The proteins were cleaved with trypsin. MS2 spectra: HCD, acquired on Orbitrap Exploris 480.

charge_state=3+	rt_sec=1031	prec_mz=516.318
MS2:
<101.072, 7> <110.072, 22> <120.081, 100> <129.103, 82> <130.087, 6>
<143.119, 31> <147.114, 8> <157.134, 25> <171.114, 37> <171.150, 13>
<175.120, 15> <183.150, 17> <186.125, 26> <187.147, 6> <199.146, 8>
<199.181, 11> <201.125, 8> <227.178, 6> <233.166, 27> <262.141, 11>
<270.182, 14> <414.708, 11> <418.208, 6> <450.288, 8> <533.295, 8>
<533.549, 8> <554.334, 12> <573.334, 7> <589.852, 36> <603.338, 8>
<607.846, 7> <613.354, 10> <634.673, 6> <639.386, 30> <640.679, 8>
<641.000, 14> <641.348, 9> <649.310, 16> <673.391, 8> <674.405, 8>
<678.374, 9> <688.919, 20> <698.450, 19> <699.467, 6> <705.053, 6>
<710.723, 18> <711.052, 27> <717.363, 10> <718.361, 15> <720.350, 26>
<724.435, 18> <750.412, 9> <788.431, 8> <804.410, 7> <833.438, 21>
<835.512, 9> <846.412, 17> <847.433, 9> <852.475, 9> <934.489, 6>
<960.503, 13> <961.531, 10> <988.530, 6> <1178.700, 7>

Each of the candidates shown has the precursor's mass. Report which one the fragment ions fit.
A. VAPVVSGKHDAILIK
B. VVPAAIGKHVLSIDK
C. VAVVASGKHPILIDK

Selected: C, VAVVASGKHPILIDK. Number of matched b and y ions: 5 for A, 5 for B and 12 for C.

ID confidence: 99%
Peaks accounted for: 129.103 [y(1)-H2O], 171.114 [b(2)], 589.852 [y(11)²⁺], 143.119 [a(2)], 639.386 [y(12)²⁺], 110.072 [H immonium], 688.919 [y(13)²⁺], 698.450 [y(6)], 724.435 [y(14)²⁺], 270.182 [b(3)], 554.334 [y(10)²⁺], 262.141 [y(2)], 835.512 [y(7)], 147.114 [y(1)], 1178.700 [y(11)], 130.087 [y(1)-NH3]